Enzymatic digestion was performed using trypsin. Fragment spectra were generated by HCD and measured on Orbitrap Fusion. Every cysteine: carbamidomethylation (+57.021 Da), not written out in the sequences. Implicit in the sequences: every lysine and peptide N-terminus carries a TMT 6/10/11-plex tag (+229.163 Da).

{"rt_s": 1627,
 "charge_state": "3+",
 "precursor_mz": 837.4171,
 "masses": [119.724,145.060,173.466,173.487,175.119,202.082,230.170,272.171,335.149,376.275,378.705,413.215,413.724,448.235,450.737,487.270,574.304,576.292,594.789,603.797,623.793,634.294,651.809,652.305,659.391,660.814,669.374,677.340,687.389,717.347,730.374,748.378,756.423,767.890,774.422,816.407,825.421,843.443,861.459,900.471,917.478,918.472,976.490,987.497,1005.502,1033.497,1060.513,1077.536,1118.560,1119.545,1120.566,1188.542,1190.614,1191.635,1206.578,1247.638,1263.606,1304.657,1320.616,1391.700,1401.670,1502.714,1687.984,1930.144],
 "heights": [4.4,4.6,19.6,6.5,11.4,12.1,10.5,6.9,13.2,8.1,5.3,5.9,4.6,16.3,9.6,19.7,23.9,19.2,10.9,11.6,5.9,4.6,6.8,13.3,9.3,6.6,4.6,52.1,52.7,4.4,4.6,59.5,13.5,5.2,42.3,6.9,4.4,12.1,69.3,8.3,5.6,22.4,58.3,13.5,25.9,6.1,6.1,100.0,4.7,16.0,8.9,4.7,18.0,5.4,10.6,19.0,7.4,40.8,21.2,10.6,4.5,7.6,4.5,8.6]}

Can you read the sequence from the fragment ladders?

The precursor sits at m/z 837.4171 with charge 3+, so the neutral mass is 2509.229 Da.

Reading the y ions from the C-terminus, with water plus a proton (19.018) as the start:
y1 175.119: +156.101 = R
y2 335.149: +160.030 = C(+57.02)
y3 448.235: +113.086 = L/I
y4 576.292: +128.057 = Q
y5 677.340: +101.048 = T
y6 748.378: +71.038 = A
y8 976.490: +228.112 = a gap that fits D + L/I, or E + V, or M + P (order open)
y9 1077.536: +101.046 = T
y10 1190.614: +113.078 = L/I
y11 1247.638: +57.024 = G
y12 1304.657: +57.019 = G
y13 1391.700: +87.043 = S
Subtract the last y ion from the whole peptide (MH+): 1118.54 = a gap that this step does not resolve

b ions read from the N-terminal end; the starting point is a proton (1.007):
b(n) 487.270: +486.263 = a gap that fits A + W, or C(+57.02) + P, or E + Q, after taking off the terminal +229.16 (order open)
b(n) 574.304: +87.034 = S
b(n) 687.389: +113.085 = L/I
b(n) 774.422: +87.033 = S
b(n) 861.459: +87.037 = S
b(n) 918.472: +57.013 = G
b(n) 1005.502: +87.030 = S
b(n) 1119.545: +114.043 = N
b(n) 1206.578: +87.033 = S
b(n) 1263.606: +57.028 = G
b(n) 1320.616: +57.010 = G

Together the steps give [486.263]SLSSGSNSGGLT[228.112]ATQLCR, with each open stretch written as its mass. Read L as L or I.

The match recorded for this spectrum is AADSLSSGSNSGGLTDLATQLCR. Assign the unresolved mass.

Gap 486.263 -> [TMT6plex]-AAD (486.264)
Gap 228.112 -> DL (228.111)
The peptide's calculated mass is 2509.228 Da.

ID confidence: confident, 99%
Assigned peaks: internal SG 145.060, y1 175.119, internal SN 202.082, whole tag 230.170, y2 335.149, y3 448.235, b3 487.270, b4 574.304, y4 576.292, a5 659.391, b5-H2O 669.374, y5 677.340, b5 687.389, y6-H2O 730.374, y6 748.378, b6 774.422, b7-H2O 843.443, b7 861.459, b8-H2O 900.471, b8 918.472, y8 976.490, b9-H2O 987.497, b9 1005.502, y9-NH3 1060.513, y9 1077.536, b10 1119.545, y10 1190.614, b11 1206.578, y11 1247.638, b12 1263.606, y12 1304.657, b13 1320.616, y13 1391.700